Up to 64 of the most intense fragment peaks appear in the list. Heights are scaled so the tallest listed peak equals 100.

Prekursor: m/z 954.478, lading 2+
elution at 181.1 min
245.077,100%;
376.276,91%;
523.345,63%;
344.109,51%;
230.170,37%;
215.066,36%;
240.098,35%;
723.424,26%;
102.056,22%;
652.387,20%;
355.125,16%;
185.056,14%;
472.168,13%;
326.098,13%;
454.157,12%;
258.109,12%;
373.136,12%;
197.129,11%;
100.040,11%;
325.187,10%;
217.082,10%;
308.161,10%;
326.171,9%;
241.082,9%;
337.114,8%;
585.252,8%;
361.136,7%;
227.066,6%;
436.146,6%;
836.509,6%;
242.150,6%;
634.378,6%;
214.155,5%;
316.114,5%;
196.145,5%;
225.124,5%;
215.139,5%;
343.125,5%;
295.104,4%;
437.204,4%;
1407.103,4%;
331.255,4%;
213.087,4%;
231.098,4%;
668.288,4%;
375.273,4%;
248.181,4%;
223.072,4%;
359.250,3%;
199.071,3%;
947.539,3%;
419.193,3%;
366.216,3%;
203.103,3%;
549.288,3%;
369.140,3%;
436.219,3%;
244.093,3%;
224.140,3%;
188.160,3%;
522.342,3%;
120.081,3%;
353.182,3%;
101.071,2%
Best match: [+42.0106]-GDEQLTEEQIAEFK[+229.1629] [very strong, 99%]
PTMs: acetylation on the N-terminus and a TMT 6/10/11-plex tag on K14; Theoretical neutral mass: 1906.9363 Da; Explained intensity: 82%; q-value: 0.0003; Order not shown by the fragments: T6-Q9
Marked peaks: 376.276 -> y1, 523.345 -> y2, 652.387 -> y3, 723.424 -> y4, 836.509 -> y5, 100.040 -> b1, 215.066 -> b2, 344.109 -> b3, 472.168 -> b4, 585.252 -> b5, 359.250 -> y1-NH3, 634.378 -> y3-H2O, 947.539 -> y6-NH3, 326.098 -> b3-H2O, 454.157 -> b4-H2O, 668.288 -> b6-H2O, 316.114 -> a3, 197.129 -> int LT-H2O, 203.103 -> int TE-CO, 213.087 -> int TE-H2O, 214.155 -> int QL-CO, 215.139 -> int LT, 217.082 -> int DE-CO, 227.066 -> int DE-H2O, 231.098 -> int TE, 240.098 -> int EQ-H2O, 242.150 -> int QL, 245.077 -> int DE, 258.109 -> int EQ, 355.125 -> int DEQ-H2O, 373.136 -> int DEQ, 101.071 -> immonium Q, 102.056 -> immonium E, 120.081 -> immonium F, 230.170 -> tag ion

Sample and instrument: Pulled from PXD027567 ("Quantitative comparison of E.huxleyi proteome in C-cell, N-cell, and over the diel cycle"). Sample origin: Emiliania huxleyi. The digestion used trypsin. Spectra were acquired by HCD fragmentation; the instrument was Q Exactive HF.